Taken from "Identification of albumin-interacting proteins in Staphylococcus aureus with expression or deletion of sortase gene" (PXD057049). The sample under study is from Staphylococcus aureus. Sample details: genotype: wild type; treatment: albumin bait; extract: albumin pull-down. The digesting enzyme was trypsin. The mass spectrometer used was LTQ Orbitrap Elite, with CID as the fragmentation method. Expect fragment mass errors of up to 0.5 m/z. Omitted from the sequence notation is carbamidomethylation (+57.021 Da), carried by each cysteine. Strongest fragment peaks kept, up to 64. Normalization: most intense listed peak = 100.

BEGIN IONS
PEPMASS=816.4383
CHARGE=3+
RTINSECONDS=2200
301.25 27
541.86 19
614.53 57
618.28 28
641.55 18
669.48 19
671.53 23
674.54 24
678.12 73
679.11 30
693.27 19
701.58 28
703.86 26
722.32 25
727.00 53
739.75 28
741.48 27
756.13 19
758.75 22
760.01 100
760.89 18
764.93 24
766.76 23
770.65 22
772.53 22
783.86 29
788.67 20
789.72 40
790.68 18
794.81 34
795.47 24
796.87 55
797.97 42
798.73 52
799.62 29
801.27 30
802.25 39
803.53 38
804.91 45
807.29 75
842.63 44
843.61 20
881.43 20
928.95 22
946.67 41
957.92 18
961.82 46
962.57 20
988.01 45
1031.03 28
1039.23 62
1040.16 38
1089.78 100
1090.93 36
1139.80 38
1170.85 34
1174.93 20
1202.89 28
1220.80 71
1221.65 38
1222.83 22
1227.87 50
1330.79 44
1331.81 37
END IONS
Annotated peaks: y11 1227.87, y11^2+ 614.53, y17^2+ 946.67, y19^2+ 1039.23, y19^3+ 693.27, y20^2+ 1089.78, y21^3+ 760.01, y22^2+ 1174.93, b12 1220.80, b7-H2O 669.48, y22^3+ or y14^2+ 783.86, b9 or y16^2+ 881.43, b12 iso1 1221.65
Candidates, best first:
1. VAVTGQMHGPELPNTIEVLGKEK [0.90]
Modifications: none | Chemical formula: C107H179N29O34S | Calculated mass: 2446.2890 Da | Intensity explained: 28% | Backbone bonds with an ion: 6 of 22 | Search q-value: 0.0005 | Neutral mass: 2446.293 Da